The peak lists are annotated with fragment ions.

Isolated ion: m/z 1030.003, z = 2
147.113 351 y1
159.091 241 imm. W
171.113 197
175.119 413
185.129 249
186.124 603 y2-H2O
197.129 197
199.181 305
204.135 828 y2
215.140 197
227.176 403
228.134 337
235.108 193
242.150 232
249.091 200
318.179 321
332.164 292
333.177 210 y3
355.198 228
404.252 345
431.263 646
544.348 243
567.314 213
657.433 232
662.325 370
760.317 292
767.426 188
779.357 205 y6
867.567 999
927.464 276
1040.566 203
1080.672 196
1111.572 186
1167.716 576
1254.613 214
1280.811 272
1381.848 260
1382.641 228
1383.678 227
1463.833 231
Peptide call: YGIAATDIFQTVDLW[Dioxidation]EGK
How sure: tentative
Measured neutral mass: 2057.991 Da

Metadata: Species sampled: Taeniopygia guttata. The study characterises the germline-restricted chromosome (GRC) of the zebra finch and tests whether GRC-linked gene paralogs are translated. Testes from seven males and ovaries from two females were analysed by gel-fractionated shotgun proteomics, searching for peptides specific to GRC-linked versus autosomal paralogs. The sample: run type: fraction series; extract: RIPA buffer protein extract, SDS-PAGE in-gel tryptic digest. Cleavage enzyme: trypsin. The mass spectrometer used was Q Exactive, with HCD as the fragmentation method.